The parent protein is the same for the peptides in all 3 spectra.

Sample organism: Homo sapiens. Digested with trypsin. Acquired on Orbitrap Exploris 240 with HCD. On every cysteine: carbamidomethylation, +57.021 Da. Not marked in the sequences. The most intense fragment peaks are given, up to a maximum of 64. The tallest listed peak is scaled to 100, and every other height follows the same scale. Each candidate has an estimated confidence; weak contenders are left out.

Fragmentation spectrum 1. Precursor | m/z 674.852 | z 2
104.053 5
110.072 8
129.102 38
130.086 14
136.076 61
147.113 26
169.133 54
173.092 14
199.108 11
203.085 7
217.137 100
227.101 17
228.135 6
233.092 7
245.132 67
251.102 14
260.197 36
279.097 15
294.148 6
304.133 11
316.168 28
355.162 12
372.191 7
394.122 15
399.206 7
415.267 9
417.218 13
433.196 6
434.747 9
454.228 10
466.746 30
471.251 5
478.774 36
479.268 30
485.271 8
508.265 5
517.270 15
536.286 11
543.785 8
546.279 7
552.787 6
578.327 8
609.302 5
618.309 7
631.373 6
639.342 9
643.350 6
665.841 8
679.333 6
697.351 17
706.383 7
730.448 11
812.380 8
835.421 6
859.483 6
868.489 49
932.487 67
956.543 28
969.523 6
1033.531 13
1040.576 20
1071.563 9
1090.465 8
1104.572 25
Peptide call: IMATPEQVGKM[+15.9949]K (firm, 99%)
Marked peaks:
104.053 5 imm(M)
110.072 8 none
129.102 38 y_1-18
130.086 14 y_1-17
136.076 61 none
147.113 26 y_1
169.133 54 none
173.092 14 internal-AT
199.108 11 internal-TP
203.085 7 internal-MA
217.137 100 a_2
227.101 17 internal-PE
228.135 6 internal-QV
233.092 7 none
245.132 67 b_2
251.102 14 none
260.197 36 none
279.097 15 none
294.148 6 y_2
304.133 11 internal-MAT
316.168 28 b_3
355.162 12 internal-PEQ
372.191 7 none
394.122 15 none
399.206 7 b_4-18
415.267 9 y_4-64
417.218 13 b_4
433.196 6 none
434.747 9 y_8-64^2
454.228 10 internal-PEQV
466.746 30 y_8^2
471.251 5 none
478.774 36 none
479.268 30 y_4
485.271 8 y_9-64^2
508.265 5 y_9-18^2
517.270 15 y_9^2
536.286 11 none
543.785 8 y_10-18^2
546.279 7 none
552.787 6 y_10^2
578.327 8 y_5
609.302 5 y_11-18^2
618.309 7 y_11^2
631.373 6 none
639.342 9 internal-PEQVGK
643.350 6 none
665.841 8 precursor-18^2
679.333 6 none
697.351 17 none
706.383 7 y_6
730.448 11 none
812.380 8 none
835.421 6 none
859.483 6 none
868.489 49 y_8-64
932.487 67 y_8
956.543 28 none
969.523 6 none
1033.531 13 y_9
1040.576 20 y_10-64
1071.563 9 none
1090.465 8 none
1104.572 25 y_10

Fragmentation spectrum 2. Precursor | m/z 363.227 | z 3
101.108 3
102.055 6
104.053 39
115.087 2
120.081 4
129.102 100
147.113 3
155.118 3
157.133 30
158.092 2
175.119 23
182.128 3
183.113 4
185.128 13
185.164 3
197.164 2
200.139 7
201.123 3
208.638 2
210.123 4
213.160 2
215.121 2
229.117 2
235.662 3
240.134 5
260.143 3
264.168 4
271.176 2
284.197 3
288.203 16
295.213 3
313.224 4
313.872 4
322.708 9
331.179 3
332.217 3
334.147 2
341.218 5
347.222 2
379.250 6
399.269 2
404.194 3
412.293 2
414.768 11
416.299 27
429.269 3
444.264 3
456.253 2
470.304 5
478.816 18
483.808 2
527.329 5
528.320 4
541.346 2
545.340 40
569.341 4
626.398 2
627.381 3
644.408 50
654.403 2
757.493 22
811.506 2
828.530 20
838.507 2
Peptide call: MKAIVEKLR (firm, 99%)
Marked peaks:
101.108 3 imm(K)
102.055 6 imm(E)
104.053 39 imm(M)
115.087 2 none
120.081 4 none
129.102 100 none
147.113 3 none
155.118 3 none
157.133 30 internal-AI-28
158.092 2 y_1-17
175.119 23 y_1
182.128 3 none
183.113 4 none
185.128 13 internal-AI
185.164 3 internal-IV-28
197.164 2 none
200.139 7 y_3-17^2
201.123 3 internal-VE-28
208.638 2 none
210.123 4 none
213.160 2 internal-IV
215.121 2 none
229.117 2 internal-VE
235.662 3 none
240.134 5 none
260.143 3 b_2
264.168 4 y_4-18^2
271.176 2 y_2-17
284.197 3 internal-AIV
288.203 16 y_2
295.213 3 none
313.224 4 internal-KAI
313.872 4 none
322.708 9 y_5^2
331.179 3 b_3
332.217 3 none
334.147 2 none
341.218 5 none
347.222 2 none
379.250 6 y_6^2
399.269 2 y_3-17
404.194 3 none
412.293 2 internal-KAIV
414.768 11 y_7^2
416.299 27 y_3
429.269 3 none
444.264 3 b_4
456.253 2 none
470.304 5 y_8-17^2
478.816 18 y_8^2
483.808 2 none
527.329 5 y_4-18
528.320 4 none
541.346 2 none
545.340 40 y_4
569.341 4 none
626.398 2 y_5-18
627.381 3 y_5-17
644.408 50 y_5
654.403 2 none
757.493 22 y_6
811.506 2 y_7-17
828.530 20 y_7
838.507 2 none

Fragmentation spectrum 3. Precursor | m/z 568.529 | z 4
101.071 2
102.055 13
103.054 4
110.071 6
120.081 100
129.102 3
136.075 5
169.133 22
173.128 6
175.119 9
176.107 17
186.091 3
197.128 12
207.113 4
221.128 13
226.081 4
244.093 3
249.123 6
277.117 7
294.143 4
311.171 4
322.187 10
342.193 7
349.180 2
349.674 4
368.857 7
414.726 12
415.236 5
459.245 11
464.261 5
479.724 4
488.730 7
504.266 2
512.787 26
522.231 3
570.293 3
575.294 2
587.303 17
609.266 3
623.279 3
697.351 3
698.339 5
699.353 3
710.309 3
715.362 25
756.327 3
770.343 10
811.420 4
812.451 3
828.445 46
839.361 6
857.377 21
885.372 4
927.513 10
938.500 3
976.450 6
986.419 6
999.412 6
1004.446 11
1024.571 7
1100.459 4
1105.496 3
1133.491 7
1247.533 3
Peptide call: FTYRSDSFENPVLQQHFR (firm, 99%)
Marked peaks:
101.071 2 imm(Q)
102.055 13 imm(E)
103.054 4 none
110.071 6 imm(H)
120.081 100 imm(F)
129.102 3 none
136.075 5 imm(Y)
169.133 22 internal-PV-28
173.128 6 none
175.119 9 y_1
176.107 17 none
186.091 3 none
197.128 12 internal-PV
207.113 4 none
221.128 13 a_2
226.081 4 internal-EN-18
244.093 3 internal-EN
249.123 6 b_2
277.117 7 internal-FE
294.143 4 none
311.171 4 internal-NPV
322.187 10 y_2
342.193 7 y_8^3
349.180 2 none
349.674 4 y_5-17^2
368.857 7 none
414.726 12 y_6^2
415.236 5 none
459.245 11 y_3
464.261 5 y_7^2
479.724 4 none
488.730 7 none
504.266 2 none
512.787 26 y_8^2
522.231 3 internal-YRSD
570.293 3 none
575.294 2 none
587.303 17 y_4
609.266 3 none
623.279 3 none
697.351 3 none
698.339 5 y_5-17
699.353 3 y_11-17^2
710.309 3 none
715.362 25 y_5
756.327 3 none
770.343 10 b_6
811.420 4 y_6-17
812.451 3 none
828.445 46 y_6
839.361 6 b_7-18
857.377 21 b_7
885.372 4 none
927.513 10 y_7
938.500 3 none
976.450 6 a_8
986.419 6 none
999.412 6 none
1004.446 11 b_8
1024.571 7 y_8
1100.459 4 none
1105.496 3 a_9
1133.491 7 b_9
1247.533 3 b_10

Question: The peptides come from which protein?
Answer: X-ray repair cross-complementing protein 6 (XRCC6, P12956).

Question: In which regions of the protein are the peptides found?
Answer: IMATPEQVGKMK (452-463), MKAIVEKLR (462-470), FTYRSDSFENPVLQQHFR (471-488).

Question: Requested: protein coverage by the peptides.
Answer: Of the 609 residues in the protein, the peptides cover 37, or 6%.